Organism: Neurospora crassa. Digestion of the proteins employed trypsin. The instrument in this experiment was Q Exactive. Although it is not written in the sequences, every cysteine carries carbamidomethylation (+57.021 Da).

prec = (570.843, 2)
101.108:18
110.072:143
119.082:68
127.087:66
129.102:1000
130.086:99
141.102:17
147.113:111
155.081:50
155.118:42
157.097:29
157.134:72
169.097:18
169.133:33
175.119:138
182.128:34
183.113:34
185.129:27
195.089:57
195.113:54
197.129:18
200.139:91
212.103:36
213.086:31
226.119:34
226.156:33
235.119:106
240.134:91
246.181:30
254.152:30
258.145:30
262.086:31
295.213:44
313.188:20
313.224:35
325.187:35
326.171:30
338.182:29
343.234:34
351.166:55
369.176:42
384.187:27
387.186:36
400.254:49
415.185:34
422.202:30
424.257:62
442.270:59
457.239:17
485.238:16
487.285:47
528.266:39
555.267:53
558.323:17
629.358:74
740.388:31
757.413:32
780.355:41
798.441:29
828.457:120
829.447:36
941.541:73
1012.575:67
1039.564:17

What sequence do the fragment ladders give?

For the precursor at m/z 570.843 in charge state 2+, the neutral mass is 1139.671 Da.

y ions in order from the C-terminus, measured from water plus a proton (19.018):
y1 147.113: +128.095 = K
y2 246.181: +99.068 = V
y3 343.234: +97.053 = P
y4 400.254: +57.020 = G
y5 487.285: +87.031 = S
y6 558.323: +71.038 = A
y7 629.358: +71.035 = A
y8 757.413: +128.055 = Q
y9 828.457: +71.044 = A
y10 941.541: +113.084 = L/I
y11 1012.575: +71.034 = A
End of the y ladder to MH+: 128.10 = K

Stepping through the b ions from the N-terminus, beginning from a proton (1.007):
b2 200.139: +199.132 = maybe A + K; order not shown
b3 313.224: +113.085 = L/I
b(n) 798.441: +485.217 = a gap, not read here
Gap between the last b ion and the whole peptide (MH+, less water): 324.23 = a gap, not read here

Match = KAIAQAASGPVK, mass (calc.) = 1139.666 Da. These steps cannot tell L from I.

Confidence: 0.99
What each peak is: a1 at 101.108 | y1-H2O at 129.102 | y1-NH3 at 130.086 | y1 at 147.113 | b2-H2O at 182.128 | b2-NH3 at 183.113 | b2 at 200.139 | y2 at 246.181 | b3-H2O at 295.213 | internal-IAQ at 313.188 | b3 at 313.224 | y3 at 343.234 | y4 at 400.254 | y5 at 487.285 | y6 at 558.323 | y7 at 629.358 | y8-NH3 at 740.388 | y8 at 757.413 | b9 at 798.441 | y9 at 828.457 | y10 at 941.541 | y11 at 1012.575